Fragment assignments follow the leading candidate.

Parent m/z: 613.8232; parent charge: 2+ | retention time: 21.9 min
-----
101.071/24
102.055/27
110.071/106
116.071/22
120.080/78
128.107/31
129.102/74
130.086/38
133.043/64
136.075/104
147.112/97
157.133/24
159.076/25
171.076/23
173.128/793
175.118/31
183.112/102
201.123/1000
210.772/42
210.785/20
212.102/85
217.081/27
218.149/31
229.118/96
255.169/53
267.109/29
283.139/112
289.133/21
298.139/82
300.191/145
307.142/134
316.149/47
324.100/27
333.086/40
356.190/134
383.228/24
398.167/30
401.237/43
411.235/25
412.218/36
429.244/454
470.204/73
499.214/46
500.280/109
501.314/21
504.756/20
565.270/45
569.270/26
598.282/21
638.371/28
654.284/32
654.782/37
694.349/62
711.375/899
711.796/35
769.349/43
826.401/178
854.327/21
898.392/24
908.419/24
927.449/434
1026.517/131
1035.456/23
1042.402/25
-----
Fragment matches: y1-18 129.10, y1-17 130.09, y1 147.11, a2 173.13, b2-18 183.11, b2 201.12, int PN 212.10, int TD 217.08, y2 218.15, int PNA 283.14, int VTD-18 298.14, b3 300.19, int VTD 316.15, y7^2+ 356.19, b4-18 383.23, int DPNA 398.17, b4 401.24, y4-18 411.24, y4-17 412.22, y4 429.24, y5 500.28, y10-18^2+ 504.76, int PNAPNA 565.27, y7-17 694.35, y7 711.38, y8 826.40, y9 927.45, y10 1026.52
Proposed peptide: SLVTDPNAPNAK
Match confidence: 99%
Error: +1.3 ppm
Backbone bonds with an ion: 8 of 11
Protein: Talin-2-like (LOC116304195, A0A6P8IU60)
Observed mass: 1225.632 Da
Order taken from the database: S1-L2, P6-N7, P9-N10

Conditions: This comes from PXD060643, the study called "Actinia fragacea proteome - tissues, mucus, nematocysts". The origin of the sample is Actinia fragacea. The sample: extract: SDT buffer protein extract, trypsin digest. Digestion protease: trypsin. Measured on Q Exactive HF.